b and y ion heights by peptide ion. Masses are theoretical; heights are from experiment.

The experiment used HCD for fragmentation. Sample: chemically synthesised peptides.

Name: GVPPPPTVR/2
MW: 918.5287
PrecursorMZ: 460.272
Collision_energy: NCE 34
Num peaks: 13
157.0972 4 b2
175.1190 9 y1
236.6475 7 y4 2+
254.1499 1 b3
285.1739 62 y5 2+
333.7003 100 y6 2+
351.2027 1 b4
375.2350 2 y3
382.2267 57 y7 2+
472.2878 28 y4
569.3406 94 y5
666.3933 69 y6
763.4461 26 y7

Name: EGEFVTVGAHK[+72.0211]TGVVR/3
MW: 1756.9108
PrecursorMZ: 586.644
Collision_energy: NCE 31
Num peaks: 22
175.1190 63 y1
187.0713 25 b2
274.1874 4 y2
316.1139 18 b3
366.2242 1 y6 2+
373.2558 6 y3
430.2773 14 y4
434.7536 45 y7 2+
470.2722 6 y8 2+
498.7829 71 y9 2+
548.3171 37 y10 2+
598.8409 100 y11 2+
648.3751 42 y12 2+
721.9094 11 y13 2+
731.4410 19 y6
819.3883 2 b8
868.4999 34 y7
939.5370 5 y8
996.5585 37 y9
1095.6270 3 y10
1196.6746 1 y11
1295.7430 1 y12

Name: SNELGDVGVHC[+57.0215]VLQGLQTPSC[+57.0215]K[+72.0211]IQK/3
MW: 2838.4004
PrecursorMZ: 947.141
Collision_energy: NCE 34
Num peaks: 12
147.1128 17 y1
202.0822 100 b2
275.1714 13 y2
331.1248 90 b3
388.2554 20 y3
444.2089 7 b4
501.2303 6 b5
588.3715 21 y4
616.2573 5 b6
1008.4745 12 b10
1331.6987 5 y11
1565.7377 5 b15

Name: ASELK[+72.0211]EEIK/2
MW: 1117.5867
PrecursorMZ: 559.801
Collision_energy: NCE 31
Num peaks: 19
147.1128 100 y1
159.0764 43 b2
260.1969 18 y2
288.1190 21 b3
301.1632 1 b5 2+
359.7027 5 y5 2+
389.2395 15 y3
401.2031 6 b4
416.2448 18 y6 2+
480.7661 1 y7 2+
486.7478 2 b8 2+
518.2820 48 y4
524.2820 6 y8 2+
601.3192 2 b5
718.3981 71 y5
831.4822 68 y6
960.5248 29 y7
972.4884 8 b8
1047.5569 17 y8

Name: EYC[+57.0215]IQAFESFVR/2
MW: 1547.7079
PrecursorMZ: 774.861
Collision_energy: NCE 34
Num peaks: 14
175.1190 21 y1
274.1874 5 y2
293.1132 11 b2
421.2558 6 y3
453.1439 27 b3
508.2878 28 y4
566.2279 1 b4
637.3304 19 y5
765.3236 1 b6
784.3988 47 y6
855.4359 84 y7
983.4945 100 y8
1096.5786 50 y9
1256.6093 32 y10